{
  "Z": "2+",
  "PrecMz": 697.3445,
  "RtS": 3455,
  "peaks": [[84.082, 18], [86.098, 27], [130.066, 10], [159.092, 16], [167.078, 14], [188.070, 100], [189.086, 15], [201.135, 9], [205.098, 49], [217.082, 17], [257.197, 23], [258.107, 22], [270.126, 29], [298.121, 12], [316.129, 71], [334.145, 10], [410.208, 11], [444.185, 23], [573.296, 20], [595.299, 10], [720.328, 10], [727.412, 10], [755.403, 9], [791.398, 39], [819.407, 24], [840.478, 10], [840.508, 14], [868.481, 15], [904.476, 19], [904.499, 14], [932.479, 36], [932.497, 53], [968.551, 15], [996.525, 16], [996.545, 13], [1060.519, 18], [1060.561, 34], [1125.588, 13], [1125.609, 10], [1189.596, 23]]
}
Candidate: SESLRM[+15.9949]VLQEW [0.99]
Calculated monoisotopic mass: 1392.6708 Da
Error: +2.7 ppm
Explained intensity: 52%
Cleavages seen: 7 of 10
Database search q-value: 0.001
From protein: BLOC-2 complex member HPS5 (HPS5, Q9UPZ3)
Observed mass: 1392.674 Da
Order not fixed by the main ion series: S1-E2, S3-R5
Peak identities: y1 (205.098), y2 (334.145), b2 (217.082), b5 (573.296), b6 (720.328), b7 (819.407), b7^2+ (410.208), b8 (932.479), b9 (1060.561), b10 (1189.596), b10^2+ (595.299), y2-18 (316.129), y3-18 (444.185), b7-64 (755.403), b9-64 (996.545), b10-64 (1125.588), a2 (189.086), a8 (904.499), int(QE) (258.107), Imm-L/I (86.098), Imm-W (159.092)

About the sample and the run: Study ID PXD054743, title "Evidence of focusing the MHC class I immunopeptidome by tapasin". Taxon: Homo sapiens. Non-denaturing cell lysis, MHC class I immunoaffinity purification with pan-HLA class I antibody W6/32, acid elution of peptides, fractionation into 9 peptide pools per line; DDA on a SCIEX TripleTOF 5600+. The sample: strain: LCL 721.220; material: B-lymphoblast cell line; genotype: HLA-B*44:02 with tapasin; extract: MHC class I immunoaffinity purified peptides, acid eluted; fraction: 6. No protease step here; the peptides were measured undigested. The mass spectrometer used for acquisition was TripleTOF 5600.